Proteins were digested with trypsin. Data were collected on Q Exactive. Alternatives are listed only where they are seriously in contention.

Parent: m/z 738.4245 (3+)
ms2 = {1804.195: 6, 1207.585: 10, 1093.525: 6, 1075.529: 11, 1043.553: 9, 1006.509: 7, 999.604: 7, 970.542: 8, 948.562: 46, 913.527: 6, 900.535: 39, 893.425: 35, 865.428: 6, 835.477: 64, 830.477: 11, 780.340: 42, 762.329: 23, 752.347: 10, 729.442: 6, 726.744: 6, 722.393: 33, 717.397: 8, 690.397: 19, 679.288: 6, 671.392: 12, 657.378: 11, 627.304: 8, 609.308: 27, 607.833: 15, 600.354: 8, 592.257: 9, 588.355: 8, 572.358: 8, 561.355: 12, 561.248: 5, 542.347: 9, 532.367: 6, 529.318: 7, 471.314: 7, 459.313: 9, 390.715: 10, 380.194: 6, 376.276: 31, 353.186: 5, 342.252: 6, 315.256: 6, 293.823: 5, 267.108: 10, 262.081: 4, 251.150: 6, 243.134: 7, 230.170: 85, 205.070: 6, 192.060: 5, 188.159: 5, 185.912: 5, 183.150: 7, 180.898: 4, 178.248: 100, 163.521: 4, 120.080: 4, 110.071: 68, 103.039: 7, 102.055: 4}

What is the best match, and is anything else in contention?
(+229.16)-SYEILLHEVPIEGQK(+229.16) (0.99)

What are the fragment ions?
m/z 376.276: y1
m/z 561.355: y3
m/z 690.397: y4
m/z 900.535: y6
m/z 999.604: y7
m/z 609.308: b3
m/z 722.393: b4
m/z 835.477: b5
m/z 948.562: b6
m/z 607.833: b8^2+
m/z 380.194: int. LHE
m/z 102.055: Imm-E
m/z 110.071: Imm-H
m/z 230.170: whole tag

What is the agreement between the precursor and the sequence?
Calc. m/z 738.4242, error +0.3 ppm.

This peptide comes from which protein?
Krev interaction trapped protein 1 (KRIT1, O00522), residues 32 to 46.